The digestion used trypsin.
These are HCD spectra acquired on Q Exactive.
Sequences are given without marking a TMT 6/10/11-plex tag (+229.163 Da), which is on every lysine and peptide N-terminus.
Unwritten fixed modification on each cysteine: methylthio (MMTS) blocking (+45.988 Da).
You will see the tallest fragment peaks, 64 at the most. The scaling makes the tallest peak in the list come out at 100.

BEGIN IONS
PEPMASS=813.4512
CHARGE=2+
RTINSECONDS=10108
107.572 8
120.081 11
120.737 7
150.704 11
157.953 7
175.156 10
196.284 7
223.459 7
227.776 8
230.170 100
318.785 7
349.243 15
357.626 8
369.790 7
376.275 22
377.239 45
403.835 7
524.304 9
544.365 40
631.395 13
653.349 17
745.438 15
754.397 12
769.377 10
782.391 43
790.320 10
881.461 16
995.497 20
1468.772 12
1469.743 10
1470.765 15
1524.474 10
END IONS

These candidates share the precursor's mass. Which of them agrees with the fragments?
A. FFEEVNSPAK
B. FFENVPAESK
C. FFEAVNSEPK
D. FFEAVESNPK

A, which is FFEEVNSPAK.

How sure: 0.99
Ion assignments:
  376.275 y1
  544.365 y3
  631.395 y4
  745.438 y5
  377.239 b1
  524.304 b2
  653.349 b3
  782.391 b4
  881.461 b5
  995.497 b6
  349.243 a1
  754.397 a4
  120.081 imm F
  230.170 whole tag